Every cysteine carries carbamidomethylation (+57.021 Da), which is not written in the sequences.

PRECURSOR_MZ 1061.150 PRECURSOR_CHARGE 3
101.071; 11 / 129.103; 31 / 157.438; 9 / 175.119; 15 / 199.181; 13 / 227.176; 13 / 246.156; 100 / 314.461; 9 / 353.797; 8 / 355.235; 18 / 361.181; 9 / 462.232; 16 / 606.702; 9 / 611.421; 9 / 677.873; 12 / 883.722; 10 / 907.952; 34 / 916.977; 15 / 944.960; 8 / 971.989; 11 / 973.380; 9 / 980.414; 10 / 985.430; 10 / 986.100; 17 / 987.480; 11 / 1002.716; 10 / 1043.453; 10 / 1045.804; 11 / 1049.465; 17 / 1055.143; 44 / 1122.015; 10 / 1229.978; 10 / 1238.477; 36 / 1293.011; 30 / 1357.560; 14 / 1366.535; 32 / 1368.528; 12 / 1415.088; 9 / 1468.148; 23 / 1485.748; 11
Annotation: y1 +R 175.12 | y2 +A 246.16 | y3 +D 361.18 | y4 +T 462.23 | y8 980.41 | y10 +EE 1238.48 | y11 +Q 1366.54 | y21^2 1293.01 | y24^3 +QLK 985.43 | b2 +IL 227.18 | b3 +Q 355.24 | b11^2 677.87 | b12 +M 1485.75 | b15^2 +NSQ 907.95 | b16^2 +Q 971.99 | b24^2 1468.15 | a2 199.18 | p-NH3^3 1055.14 | immonium Q 101.07
ID: ILQLKESRQEEMNSQQEEEEMETDAR at M+1 (confidence 90%)
PTMs: none
Explained intensity: 64%
Bonds covered: 12 of 25

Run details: Biological source: Homo sapiens. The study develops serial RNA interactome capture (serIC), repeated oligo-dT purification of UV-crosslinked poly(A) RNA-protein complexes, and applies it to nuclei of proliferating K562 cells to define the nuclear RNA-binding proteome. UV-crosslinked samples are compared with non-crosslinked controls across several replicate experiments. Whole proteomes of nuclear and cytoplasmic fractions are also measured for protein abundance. Sample conditions: strain: K562; material: cytoplasmic fraction; extract: total protein; method: nanoLC-MS/MS Q Exactive Plus, data-dependent. Cleavage enzyme: trypsin. Fragmentation = HCD.